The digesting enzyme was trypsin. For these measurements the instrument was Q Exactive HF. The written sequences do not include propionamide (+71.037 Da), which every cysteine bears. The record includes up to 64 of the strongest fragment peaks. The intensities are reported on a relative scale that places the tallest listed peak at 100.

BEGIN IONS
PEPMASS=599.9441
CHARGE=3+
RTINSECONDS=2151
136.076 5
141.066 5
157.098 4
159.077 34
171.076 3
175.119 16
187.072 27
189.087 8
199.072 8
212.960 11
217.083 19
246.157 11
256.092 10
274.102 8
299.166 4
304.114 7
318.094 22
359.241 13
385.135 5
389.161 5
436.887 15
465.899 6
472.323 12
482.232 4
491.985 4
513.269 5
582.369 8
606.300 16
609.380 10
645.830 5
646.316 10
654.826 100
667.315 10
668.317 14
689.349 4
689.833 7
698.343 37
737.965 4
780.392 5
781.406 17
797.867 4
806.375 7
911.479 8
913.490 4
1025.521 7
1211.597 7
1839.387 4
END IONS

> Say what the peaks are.
175.12 is y1+ +R, 246.16 is y2+ +A, 359.24 is y3+ +L, 472.32 is y4+ +L, 609.38 is y5+ +H, 911.48 is y7+ +CQ, 1025.52 is y8+ +N, 513.27 is y8++, 1211.60 is y10+ +GE, 606.30 is y10++, 654.83 is y11++ +P, 698.34 is y12++ +S, 806.38 is y14++ +SE, 187.07 is b2+ +DA, 274.10 is b3+ +S, 645.83 is y11-H2O++, 646.32 is y11-NH3++, 689.35 is y12-H2O++, 689.83 is y12-NH3++, 797.87 is y14-NH3++, 256.09 is b3-H2O+, 385.14 is b4-H2O+, 159.08 is a2+, 189.09 is int SE-CO, 199.07 is int SE-H2O, 217.08 is int SE, 304.11 is int SES

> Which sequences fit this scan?
DASESPGENCQHLLAR - confident, 99%

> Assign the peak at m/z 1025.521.
The peak at m/z 1025.521 belongs to y8+, i.e. the last 8 residues (NCQHLLAR), charge 1+.